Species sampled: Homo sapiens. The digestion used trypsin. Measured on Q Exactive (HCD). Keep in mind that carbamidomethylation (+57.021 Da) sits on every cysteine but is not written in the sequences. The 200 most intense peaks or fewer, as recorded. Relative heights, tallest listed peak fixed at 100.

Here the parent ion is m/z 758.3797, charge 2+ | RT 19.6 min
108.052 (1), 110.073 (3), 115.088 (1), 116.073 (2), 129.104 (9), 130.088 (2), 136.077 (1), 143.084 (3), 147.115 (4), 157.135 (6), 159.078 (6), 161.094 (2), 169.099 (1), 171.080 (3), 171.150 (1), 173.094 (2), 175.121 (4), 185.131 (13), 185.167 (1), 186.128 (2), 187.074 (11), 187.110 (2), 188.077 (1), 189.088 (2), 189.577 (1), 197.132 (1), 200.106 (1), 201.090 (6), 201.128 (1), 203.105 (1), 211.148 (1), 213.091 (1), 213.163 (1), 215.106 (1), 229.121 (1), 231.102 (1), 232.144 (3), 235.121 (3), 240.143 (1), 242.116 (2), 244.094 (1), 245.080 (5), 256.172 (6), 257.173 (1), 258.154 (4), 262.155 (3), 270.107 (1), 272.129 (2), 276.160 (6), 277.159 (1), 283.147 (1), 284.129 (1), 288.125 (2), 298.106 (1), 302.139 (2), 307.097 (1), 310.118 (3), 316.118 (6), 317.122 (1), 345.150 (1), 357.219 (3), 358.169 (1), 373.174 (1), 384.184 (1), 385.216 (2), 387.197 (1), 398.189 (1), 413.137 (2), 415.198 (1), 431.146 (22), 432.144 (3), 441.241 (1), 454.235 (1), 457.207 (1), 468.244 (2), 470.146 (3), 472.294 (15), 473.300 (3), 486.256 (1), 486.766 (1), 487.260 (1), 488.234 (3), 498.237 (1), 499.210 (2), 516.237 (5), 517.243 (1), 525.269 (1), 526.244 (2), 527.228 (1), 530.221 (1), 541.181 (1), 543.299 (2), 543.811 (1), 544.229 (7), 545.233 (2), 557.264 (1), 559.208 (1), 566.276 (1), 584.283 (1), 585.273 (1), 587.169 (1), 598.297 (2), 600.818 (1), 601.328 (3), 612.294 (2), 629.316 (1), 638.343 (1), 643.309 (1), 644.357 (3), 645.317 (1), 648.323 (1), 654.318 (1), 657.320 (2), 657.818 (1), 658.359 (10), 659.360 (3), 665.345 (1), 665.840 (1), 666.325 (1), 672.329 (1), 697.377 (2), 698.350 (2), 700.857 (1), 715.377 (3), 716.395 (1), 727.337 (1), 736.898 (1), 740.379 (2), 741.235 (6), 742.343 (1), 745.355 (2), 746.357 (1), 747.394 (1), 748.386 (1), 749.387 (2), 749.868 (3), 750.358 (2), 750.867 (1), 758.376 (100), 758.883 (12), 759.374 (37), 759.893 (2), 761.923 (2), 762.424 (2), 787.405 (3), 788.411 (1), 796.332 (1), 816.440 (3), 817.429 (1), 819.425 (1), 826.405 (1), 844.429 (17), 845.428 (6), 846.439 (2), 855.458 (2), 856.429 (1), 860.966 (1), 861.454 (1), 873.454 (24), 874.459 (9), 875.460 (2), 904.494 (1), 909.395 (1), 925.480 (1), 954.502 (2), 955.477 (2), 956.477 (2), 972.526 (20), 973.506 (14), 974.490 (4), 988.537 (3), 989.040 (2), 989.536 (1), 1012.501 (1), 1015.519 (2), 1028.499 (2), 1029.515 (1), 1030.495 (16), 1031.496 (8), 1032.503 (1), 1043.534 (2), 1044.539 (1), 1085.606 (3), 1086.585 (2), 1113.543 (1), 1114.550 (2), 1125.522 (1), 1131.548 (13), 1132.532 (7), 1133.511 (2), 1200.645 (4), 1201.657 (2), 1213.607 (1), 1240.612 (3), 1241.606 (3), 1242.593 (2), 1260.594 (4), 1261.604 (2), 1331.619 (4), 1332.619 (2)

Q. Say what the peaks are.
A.
147.115	y(1)
276.160	y(2)
488.234	y(4)
644.357	y(5)
715.377	y(6)
816.440	y(7)
873.454	y(8)
972.526	y(9)
486.766	y(9)(2+)
1085.606	y(10)
543.299	y(10)(2+)
1200.645	y(11)
600.818	y(11)(2+)
665.345	y(12)(2+)
700.857	y(13)(2+)
187.074	b(2)
316.118	b(3)
431.146	b(4)
544.229	b(5)
643.309	b(6)
1028.499	b(10)
1240.612	b(12)
129.104	y(1)-H2O
130.088	y(1)-NH3
373.174	y(3)-H2O
697.377	y(6)-H2O
698.350	y(6)-NH3
855.458	y(8)-H2O
856.429	y(8)-NH3
954.502	y(9)-H2O
298.106	b(3)-H2O
413.137	b(4)-H2O
612.294	b(12)-NH3(2+)
159.078	a(2)
288.125	a(3)
516.237	a(5)
749.868	parent-NH3(2+)
758.376	parent(2+)
385.216	DIVG internal
498.237	RPDE internal
188.077	b(2) M+1
317.122	b(3) M+1
517.243	a(5) M+1
545.233	b(5) M+1
758.883	parent(2+) M+1
874.459	y(8) M+1
875.460	y(8) M+2
1201.657	y(11) M+1
1241.606	b(12) M+1

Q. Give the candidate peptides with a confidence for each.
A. DAEDIVGTARPDEK (confidence 99%)

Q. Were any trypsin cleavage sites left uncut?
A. Zero missed sites.

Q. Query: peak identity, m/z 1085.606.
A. m/z 1085.606 is due to y(10), that is, the last 10 residues (IVGTARPDEK), charge 1+.